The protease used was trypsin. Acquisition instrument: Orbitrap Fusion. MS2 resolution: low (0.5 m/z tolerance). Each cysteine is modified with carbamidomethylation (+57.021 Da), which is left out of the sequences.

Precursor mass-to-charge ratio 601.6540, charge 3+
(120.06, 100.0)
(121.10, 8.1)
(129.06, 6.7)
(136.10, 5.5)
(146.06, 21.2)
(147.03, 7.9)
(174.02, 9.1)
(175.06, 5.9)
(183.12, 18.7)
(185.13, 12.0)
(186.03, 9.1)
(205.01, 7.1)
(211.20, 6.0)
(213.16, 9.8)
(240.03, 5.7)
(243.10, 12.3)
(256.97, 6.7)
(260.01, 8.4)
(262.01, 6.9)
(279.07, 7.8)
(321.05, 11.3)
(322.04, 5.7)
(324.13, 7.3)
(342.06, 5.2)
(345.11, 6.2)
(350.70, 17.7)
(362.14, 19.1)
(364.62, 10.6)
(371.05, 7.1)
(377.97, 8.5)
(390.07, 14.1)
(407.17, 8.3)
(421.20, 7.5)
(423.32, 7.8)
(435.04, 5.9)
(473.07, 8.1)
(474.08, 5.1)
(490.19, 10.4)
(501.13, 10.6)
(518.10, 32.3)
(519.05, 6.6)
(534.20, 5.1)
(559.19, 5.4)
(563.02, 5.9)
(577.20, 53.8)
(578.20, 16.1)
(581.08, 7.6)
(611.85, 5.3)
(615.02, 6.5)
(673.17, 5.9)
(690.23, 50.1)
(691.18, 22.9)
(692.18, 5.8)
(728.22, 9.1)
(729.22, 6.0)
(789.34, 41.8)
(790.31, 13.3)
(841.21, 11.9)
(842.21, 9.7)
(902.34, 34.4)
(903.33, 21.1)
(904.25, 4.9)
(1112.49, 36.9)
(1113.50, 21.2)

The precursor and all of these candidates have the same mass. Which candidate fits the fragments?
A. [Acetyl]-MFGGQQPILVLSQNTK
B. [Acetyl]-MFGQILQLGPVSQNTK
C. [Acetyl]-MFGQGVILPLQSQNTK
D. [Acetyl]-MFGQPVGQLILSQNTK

Pick A, [Acetyl]-MFGGQQPILVLSQNTK. Count the b and y ions that match: 13 for A, 7 for B, 8 for C and 9 for D.

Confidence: 99%
Peak labels:
y3 362.14
y4 490.19
y5 577.20
y6 690.23
y7 789.34
y8 902.34
y10 1112.49
b1 174.02
b2 321.05
b3 377.97
b4 435.04
b5 563.02
y1-H2O 129.06
y3-NH3 345.11
y4-NH3 473.07
y5-H2O 559.19
y11-H2O++ 611.85
a1 146.06
Imm-F 120.06
y5 13C 578.20
y7 13C 790.31
y8 13C 903.33